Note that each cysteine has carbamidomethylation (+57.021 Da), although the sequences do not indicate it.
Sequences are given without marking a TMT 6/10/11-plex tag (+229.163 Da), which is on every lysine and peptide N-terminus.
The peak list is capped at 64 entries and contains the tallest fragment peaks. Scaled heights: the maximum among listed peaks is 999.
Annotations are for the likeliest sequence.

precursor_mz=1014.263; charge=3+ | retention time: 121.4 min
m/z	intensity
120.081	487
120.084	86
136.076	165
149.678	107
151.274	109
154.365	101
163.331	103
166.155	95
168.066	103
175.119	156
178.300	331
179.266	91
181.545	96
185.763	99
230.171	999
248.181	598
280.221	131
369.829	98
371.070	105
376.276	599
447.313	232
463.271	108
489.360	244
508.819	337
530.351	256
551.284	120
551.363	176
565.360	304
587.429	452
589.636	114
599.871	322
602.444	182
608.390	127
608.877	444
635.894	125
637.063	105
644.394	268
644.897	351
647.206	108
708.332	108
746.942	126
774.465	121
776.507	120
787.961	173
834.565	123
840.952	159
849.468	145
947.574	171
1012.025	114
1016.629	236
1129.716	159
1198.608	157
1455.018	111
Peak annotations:
y1	376.276
y2	489.360
y3	602.444
y5	776.507
y7	947.574
b1	587.429
b5	1016.629
b5++	508.819
b6	1129.716
b6++	565.360
b7++	608.877
b8++	644.394
b7-H2O++	599.871
b11-H2O++	787.961
immonium F	120.081
whole tag	230.171
b8++ isotope	644.897
Best match: KPAFNLSAFGTLSTSLGNSSILK
Estimated confidence: 90%
Theoretical neutral mass: 3039.7577 Da; Matched intensity: 53%; Cleavages seen: 10 of 22; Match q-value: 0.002; From protein: Nuclear pore complex protein Nup153 (Nup153, E9Q3G8); Location: 229-251; Protein's organism: Mus musculus; Order not fixed by the main ion series: P2-N5, F9-L16, G17-N18

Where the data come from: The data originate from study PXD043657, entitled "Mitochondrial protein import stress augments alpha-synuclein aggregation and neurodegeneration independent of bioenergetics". Sample origin: Mus musculus. Experimental condition: material: spinal cord, Triton X-100 insoluble fraction; extract: 0.5% Triton X-100 insoluble fraction. Protease: trypsin. These spectra were measured on Orbitrap Fusion Lumos.